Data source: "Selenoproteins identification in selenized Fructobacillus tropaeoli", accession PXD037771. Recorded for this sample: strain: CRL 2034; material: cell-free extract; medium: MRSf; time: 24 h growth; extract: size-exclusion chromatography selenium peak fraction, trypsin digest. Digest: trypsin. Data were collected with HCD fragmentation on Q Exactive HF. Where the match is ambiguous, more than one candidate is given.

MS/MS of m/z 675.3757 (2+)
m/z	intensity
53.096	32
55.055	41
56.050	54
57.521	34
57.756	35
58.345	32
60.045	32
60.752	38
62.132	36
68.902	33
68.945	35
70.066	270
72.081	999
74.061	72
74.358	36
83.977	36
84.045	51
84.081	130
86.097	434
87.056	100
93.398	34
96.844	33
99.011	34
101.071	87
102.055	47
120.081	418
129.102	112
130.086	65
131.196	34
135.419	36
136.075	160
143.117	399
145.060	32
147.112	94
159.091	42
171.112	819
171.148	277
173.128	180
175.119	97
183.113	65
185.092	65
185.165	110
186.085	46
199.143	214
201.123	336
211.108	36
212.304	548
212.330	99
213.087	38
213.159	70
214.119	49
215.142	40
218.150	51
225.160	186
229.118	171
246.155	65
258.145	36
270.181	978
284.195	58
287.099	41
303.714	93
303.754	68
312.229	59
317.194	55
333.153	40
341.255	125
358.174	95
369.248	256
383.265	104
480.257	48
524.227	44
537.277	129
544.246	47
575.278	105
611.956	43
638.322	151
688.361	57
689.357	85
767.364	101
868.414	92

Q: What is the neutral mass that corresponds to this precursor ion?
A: 1348.737 Da, found by subtracting 1.00728 from the m/z and multiplying the difference by 2.

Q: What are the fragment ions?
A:
| m/z | ion |
|---|---|
| 175.119 | y1 |
| 246.155 | y2 |
| 317.194 | y3 |
| 480.257 | y4 |
| 537.277 | y5 |
| 638.322 | y6 |
| 767.364 | y7 |
| 868.414 | y8 |
| 171.112 | b2 |
| 270.181 | b3 |
| 369.248 | b4 |
| 143.117 | a2 |
| 341.255 | a4 |
| 171.148 | int VV-CO |
| 185.165 | int VL-CO |
| 199.143 | int VV |
| 213.159 | int VL |
| 312.229 | int VVL |
| 72.081 | imm(V) |
| 74.061 | imm(T) |
| 84.045 | imm(E-H2O) |
| 86.097 | imm(L/I) |
| 102.055 | imm(E) |
| 136.075 | imm(Y) |

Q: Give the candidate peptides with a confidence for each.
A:
- AVVVLTETGYAAR - 99%